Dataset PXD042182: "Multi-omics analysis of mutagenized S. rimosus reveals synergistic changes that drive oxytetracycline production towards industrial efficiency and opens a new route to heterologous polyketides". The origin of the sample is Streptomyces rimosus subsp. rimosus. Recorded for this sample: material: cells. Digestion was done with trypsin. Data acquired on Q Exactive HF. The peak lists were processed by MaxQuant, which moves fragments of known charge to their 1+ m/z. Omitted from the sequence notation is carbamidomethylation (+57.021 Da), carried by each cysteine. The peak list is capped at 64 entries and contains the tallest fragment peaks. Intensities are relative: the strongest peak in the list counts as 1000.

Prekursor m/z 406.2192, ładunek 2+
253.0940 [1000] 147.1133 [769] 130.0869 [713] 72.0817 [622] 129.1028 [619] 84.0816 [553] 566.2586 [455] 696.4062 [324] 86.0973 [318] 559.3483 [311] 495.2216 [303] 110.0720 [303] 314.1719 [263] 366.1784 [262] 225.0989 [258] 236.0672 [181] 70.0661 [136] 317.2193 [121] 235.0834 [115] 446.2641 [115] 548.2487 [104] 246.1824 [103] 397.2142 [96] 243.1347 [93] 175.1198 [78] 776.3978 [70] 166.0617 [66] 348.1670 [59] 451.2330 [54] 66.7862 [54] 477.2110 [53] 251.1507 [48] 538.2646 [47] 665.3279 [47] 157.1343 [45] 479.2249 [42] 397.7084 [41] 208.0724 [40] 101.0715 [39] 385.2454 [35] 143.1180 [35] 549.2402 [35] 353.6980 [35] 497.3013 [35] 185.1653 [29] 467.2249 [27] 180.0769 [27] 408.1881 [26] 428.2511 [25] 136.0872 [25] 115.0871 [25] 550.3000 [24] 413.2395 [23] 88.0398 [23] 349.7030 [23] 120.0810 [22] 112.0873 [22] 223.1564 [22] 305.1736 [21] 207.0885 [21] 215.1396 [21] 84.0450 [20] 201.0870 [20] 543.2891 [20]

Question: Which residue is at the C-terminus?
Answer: Lysine (K)

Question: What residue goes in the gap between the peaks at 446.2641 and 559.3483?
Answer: Peak-to-peak difference 113.0842; matches leucine or isoleucine (L/I), residue mass 113.0841.

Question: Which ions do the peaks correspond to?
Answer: 147.11 [y1], 246.18 [y2], 317.22 [y3], 446.26 [y4], 559.35 [y5], 696.41 [y6], 253.09 [b2], 366.18 [b3], 495.22 [b4], 566.26 [b5], 665.33 [b6], 129.10 [y1-H2O], 130.09 [y1-NH3], 428.25 [y4-H2O], 235.08 [b2-H2O], 348.17 [b3-H2O], 477.21 [b4-H2O], 548.25 [b5-H2O], 88.04 [a1], 225.10 [a2], 467.22 [a4], 538.26 [a5], 397.21 [parent-H2O^2], 397.71 [parent-NH3^2], 201.09 [internal EA], 215.14 [internal LE-CO], 223.16 [internal HL-CO], 243.13 [internal LE], 251.15 [internal HL], 314.17 [internal LEA], 413.24 [internal LEAV], 451.23 [internal HLEA], 72.08 [immonium V], 84.05 [immonium E-H2O], 84.08 [immonium K-NH3], 86.10 [immonium L/I], 110.07 [immonium H]

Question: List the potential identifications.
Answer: DHLEAVK
Probability: 99%
Could also be: n/a

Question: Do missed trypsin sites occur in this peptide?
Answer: No site was missed.

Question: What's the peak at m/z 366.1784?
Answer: m/z 366.1784 is due to b3, that is, the first 3 residues (DHL), charge 1+.